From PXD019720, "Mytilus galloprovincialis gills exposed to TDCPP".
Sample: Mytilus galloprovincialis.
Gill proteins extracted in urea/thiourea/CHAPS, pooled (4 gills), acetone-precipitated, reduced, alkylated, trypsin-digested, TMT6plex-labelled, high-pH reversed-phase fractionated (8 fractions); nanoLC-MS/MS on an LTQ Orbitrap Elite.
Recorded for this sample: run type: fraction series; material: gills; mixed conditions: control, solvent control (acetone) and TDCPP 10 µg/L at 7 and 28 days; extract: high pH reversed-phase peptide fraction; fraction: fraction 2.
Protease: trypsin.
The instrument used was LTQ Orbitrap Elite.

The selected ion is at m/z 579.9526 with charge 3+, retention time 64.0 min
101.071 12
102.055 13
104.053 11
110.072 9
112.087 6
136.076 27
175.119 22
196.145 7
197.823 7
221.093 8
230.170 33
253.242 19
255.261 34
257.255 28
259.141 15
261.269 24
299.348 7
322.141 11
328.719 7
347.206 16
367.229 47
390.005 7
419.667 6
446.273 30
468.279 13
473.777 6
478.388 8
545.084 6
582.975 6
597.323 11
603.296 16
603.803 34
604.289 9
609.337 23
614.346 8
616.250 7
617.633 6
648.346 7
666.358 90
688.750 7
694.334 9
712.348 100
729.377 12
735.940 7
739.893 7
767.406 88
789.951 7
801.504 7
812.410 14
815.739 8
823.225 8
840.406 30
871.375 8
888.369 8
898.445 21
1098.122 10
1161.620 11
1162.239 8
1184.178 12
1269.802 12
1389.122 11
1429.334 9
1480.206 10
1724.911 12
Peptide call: (tmt)-HTEDQMTGYVATR
Confidence: 0.99
Mods: a TMT 6/10/11-plex tag on the N-terminus
Calculated monoisotopic mass: 1736.8355 Da
Mass error: +0.3 ppm
Measured neutral mass: 1736.836 Da
Stretches of unproven order: A11-T12
Matched peaks:
101.071 12 imm. Q
102.055 13 imm. E
104.053 11 imm. M
110.072 9 imm. H
112.087 6 imm. R-NH3
136.076 27 imm. Y
175.119 22 y1+
196.145 7 ?
197.823 7 ?
221.093 8 internal GY
230.170 33 whole tag
253.242 19 ?
255.261 34 ?
257.255 28 ?
259.141 15 y2-NH3+
261.269 24 ?
299.348 7 ?
322.141 11 internal TGY
328.719 7 ?
347.206 16 y3+
367.229 47 b1+
390.005 7 ?
419.667 6 ?
446.273 30 y4+
468.279 13 b2+
473.777 6 ?
478.388 8 ?
545.084 6 ?
582.975 6 ?
597.323 11 b3+
603.296 16 ?
603.803 34 ?
604.289 9 ?
609.337 23 y5+
614.346 8 ?
616.250 7 ?
617.633 6 ?
648.346 7 y6-H2O+
666.358 90 y6+
688.750 7 ?
694.334 9 b4-H2O+
712.348 100 b4+
729.377 12 ?
735.940 7 ?
739.893 7 ?
767.406 88 y7+
789.951 7 ?
801.504 7 ?
812.410 14 a5+
815.739 8 ?
823.225 8 ?
840.406 30 b5+
871.375 8 ?
888.369 8 ?
898.445 21 y8+
1098.122 10 ?
1161.620 11 ?
1162.239 8 ?
1184.178 12 ?
1269.802 12 ?
1389.122 11 ?
1429.334 9 ?
1480.206 10 ?
1724.911 12 ?